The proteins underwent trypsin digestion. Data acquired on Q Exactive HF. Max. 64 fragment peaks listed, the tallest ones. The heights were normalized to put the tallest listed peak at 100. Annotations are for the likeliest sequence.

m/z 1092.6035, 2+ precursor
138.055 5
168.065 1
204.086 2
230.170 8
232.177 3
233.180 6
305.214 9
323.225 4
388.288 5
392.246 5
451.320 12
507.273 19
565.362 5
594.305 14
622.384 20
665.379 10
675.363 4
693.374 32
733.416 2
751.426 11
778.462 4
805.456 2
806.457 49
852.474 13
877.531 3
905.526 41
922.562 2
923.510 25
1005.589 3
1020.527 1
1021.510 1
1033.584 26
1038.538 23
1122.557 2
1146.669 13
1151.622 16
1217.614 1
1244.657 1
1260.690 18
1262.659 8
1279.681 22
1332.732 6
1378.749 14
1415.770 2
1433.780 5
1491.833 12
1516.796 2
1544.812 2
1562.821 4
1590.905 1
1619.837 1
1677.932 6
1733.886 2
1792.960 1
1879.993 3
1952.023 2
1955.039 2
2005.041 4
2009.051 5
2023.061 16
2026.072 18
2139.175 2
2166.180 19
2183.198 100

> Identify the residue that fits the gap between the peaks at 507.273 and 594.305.
The residue mass of serine (S) is 87.032, which matches the gap of 87.032.

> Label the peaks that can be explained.
ion	m/z
b5	806.457
b6	905.526
b4	693.374
b7	1033.584
y6	923.510
y7	1038.538
y9	1279.681
y3	622.384
b2	507.273
y8	1151.622
b3	594.305
y10	1378.749
y5	852.474
b8	1146.669
y1	451.320
y11	1491.833
y4	751.426
a4	665.379
intact tag	305.214
y9-NH3	1262.659
b10	1332.732
y13	1677.932
y2	565.362
b1	392.246
b11	1433.780
b12	1562.821
a5	778.462
b4-H2O	675.363
a6	877.531
a7	1005.589
b14	1733.886
b12-H2O	1544.812
y4-H2O	733.416
b11-H2O	1415.770
y7-NH3	1021.510
y14	1792.960
b13	1619.837
y7-H2O	1020.527
y12	1590.905

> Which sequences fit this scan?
{"(tmtpro)-SDSVLVQIDATEGNK(tmtpro)": "99%"}

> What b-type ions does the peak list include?
b1, b2, b3, b4, b5, b6, b7, b8, b10, b11, b12, b13 and b14.

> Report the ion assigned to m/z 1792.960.
Ion: y14. m/z: 1792.960. Corresponds to the last 14 residues (DSVLVQIDATEGNK), charge 1+.

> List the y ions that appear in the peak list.
y1, y2, y3, y4, y5, y6, y7, y8, y9, y10, y11, y12, y13 and y14.